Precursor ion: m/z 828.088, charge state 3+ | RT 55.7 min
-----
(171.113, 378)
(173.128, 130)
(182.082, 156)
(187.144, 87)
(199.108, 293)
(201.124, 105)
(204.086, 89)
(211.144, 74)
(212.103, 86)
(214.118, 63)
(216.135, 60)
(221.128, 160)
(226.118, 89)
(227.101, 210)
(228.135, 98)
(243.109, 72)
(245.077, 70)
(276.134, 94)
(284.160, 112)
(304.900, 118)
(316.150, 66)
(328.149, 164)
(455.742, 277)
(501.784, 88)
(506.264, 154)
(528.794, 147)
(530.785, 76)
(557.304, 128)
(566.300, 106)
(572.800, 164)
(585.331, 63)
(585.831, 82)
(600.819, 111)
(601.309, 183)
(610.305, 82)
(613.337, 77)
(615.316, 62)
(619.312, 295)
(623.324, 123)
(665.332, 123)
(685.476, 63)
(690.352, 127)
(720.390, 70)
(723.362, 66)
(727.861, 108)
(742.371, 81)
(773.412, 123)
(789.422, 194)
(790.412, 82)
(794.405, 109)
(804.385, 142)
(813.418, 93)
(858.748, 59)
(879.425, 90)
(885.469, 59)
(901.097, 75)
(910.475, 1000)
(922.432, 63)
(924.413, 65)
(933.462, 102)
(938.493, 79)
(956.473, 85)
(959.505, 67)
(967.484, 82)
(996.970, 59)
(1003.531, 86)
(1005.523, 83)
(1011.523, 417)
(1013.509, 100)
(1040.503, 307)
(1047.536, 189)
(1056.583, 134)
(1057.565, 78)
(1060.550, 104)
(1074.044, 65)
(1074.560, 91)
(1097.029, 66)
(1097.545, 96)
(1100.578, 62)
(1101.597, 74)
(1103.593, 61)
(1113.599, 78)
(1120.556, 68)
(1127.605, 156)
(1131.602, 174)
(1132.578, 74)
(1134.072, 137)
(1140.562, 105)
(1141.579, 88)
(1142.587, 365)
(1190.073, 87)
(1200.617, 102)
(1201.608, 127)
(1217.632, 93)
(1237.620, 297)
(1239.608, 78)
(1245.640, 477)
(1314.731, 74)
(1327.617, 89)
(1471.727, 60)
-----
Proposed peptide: TPPNFRSIFANPETPAERITSH [secure, 99%]
Mods: none; Molecular formula: C110H168N32O34; Calculated mass: 2481.2401 Da; Bond coverage: 13 of 21; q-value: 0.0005; From protein: Myofilin (HERILL_LOCUS15006, A0A7R8V4S6); Protein positions: 55-76; Observed mass: 2481.242 Da
Marked peaks: a2+ = 171.11; internal SI-CO = 173.13; b2+ = 199.11; internal SI = 201.12; internal PN = 212.10; internal PE = 227.10; y2+ = 243.11; internal PET = 328.15; y8++ = 455.74; y9++ = 506.26; b9++ = 530.79; b10-H2O++ = 557.30; b10++ = 566.30; y11-H2O++ = 610.31; y5+ = 613.34; y11++ = 619.31; b11++ = 623.32; b13-NH3++ = 727.86; y6+ = 742.37; y21+++ = 794.41; y7+ = 813.42; y8+ = 910.48; y9+ = 1011.52; b18++ = 1013.51; b9+ = 1060.55; a10+ = 1103.59; b10-H2O+ = 1113.60; b10+ = 1131.60; y20-NH3++ = 1134.07; y10+ = 1140.56; y20++ = 1142.59; y11+ = 1237.62; b11+ = 1245.64; b13+ = 1471.73

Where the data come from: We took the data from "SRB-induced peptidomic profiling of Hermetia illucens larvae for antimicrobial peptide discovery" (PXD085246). In terms of species, the sample is from Hermetia illucens. Experimental condition: material: whole larvae; time: fifth-instar larvae, 24 h after challenge; treatment: untreated control; extract: 8 M urea lysate, ultrafiltration filtrate (peptides). Note that the peptides were measured with no protease digestion. The spectra come from Q Exactive HF-X, and fragmentation was by HCD.